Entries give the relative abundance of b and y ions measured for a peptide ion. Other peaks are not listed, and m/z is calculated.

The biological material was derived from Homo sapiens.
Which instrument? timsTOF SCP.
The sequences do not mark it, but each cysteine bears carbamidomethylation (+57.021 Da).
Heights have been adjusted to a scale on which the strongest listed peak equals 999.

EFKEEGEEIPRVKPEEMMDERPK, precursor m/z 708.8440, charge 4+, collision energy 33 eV
518.234	588	y8++
529.309	539	y4
631.281	123	y10++
644.336	515	y5
663.298	325	b5
775.377	999	y6
871.440	331	y14++
978.405	221	b8
1261.555	116	y10

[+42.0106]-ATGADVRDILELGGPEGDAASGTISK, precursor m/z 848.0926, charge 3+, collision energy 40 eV
343.161	579	b4
448.277	323	y4
566.778	999	y12++
592.301	631	b11++
592.330	443	y6
595.288	766	y13++
663.367	646	y7
677.354	135	b13++
849.431	90	y9
906.453	180	y10
941.469	390	b9
1296.679	315	b12

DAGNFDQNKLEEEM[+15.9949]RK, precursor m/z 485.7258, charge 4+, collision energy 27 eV
244.093	257	b3
354.671	999	y5++
358.136	415	b4
419.192	777	y6++
450.249	210	y3
579.292	356	y4
596.803	549	y9++
660.832	795	y10++
708.334	526	y5
718.346	660	y11++
791.880	795	y12++
819.341	631	b14++
837.377	269	y6
950.461	397	y7

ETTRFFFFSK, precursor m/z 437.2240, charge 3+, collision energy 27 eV
234.145	938	y2
381.213	921	y3
528.282	747	y4
540.287	999	y8++
675.350	773	y5
929.452	712	b7